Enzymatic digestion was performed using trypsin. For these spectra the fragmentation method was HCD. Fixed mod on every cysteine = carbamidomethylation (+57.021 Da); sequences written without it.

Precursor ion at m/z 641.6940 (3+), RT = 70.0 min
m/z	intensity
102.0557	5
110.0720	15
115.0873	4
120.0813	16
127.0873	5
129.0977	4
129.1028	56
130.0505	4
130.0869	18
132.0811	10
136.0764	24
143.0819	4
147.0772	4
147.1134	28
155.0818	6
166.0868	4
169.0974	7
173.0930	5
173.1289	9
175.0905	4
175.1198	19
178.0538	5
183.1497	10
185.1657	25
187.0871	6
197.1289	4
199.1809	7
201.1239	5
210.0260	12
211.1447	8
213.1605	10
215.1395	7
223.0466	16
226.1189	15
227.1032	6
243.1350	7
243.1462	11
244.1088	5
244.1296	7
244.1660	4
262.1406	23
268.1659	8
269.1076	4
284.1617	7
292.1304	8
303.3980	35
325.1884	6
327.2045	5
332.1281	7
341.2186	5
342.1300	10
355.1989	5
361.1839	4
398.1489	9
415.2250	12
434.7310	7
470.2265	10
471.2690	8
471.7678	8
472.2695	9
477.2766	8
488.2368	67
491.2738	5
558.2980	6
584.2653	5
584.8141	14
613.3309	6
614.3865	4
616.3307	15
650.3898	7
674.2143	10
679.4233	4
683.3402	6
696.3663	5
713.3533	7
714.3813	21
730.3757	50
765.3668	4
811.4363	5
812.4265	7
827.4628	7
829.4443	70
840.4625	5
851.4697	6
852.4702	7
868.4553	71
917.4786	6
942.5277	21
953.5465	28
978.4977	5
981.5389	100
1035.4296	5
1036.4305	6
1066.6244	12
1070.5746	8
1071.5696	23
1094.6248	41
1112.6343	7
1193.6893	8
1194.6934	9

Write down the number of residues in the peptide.
Peptide length = 17 residues.

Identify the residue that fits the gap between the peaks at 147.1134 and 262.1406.
That is a gap of 115.0272, so it matches aspartate (D) (residue mass 115.0269).

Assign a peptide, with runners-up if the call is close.
IVDRETPGLIVNKPEDK
Estimated confidence: 99%
Other possibilities: nothing close

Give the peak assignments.
981.5389: b9
868.4553: b8
829.4443: y7
488.2368: y4
129.1028: y1-H2O
730.3757: y6
1094.6248: b10
953.5465: a9
147.1134: y1
185.1657: a2
262.1406: y2
714.3813: b6
942.5277: y8
130.0869: y1-NH3
616.3307: y5
415.2250: y7++
1066.6244: a10
243.1462: internal NK
213.1605: b2
470.2265: y4-H2O
342.1300: internal PED
472.2695: y8++ M+1
1194.6934: b11 M+1
471.7678: y8++
1193.6893: b11
268.1659: internal PGL
713.3533: y6-NH3
434.7310: b8++
1112.6343: y10
244.1296: y2-H2O
613.3309: b5
155.0818: internal PG
227.1032: internal PE
811.4363: b7
491.2738: b9++
127.0873: internal PG-CO
102.0557: E immonium
355.1989: internal KPE
327.2045: internal IVN
696.3663: b6-H2O
840.4625: a8

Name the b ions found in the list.
b2, b5, b6, b7, b8, b9, b10 and b11.

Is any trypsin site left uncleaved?
Number missed: 1, directly after R4.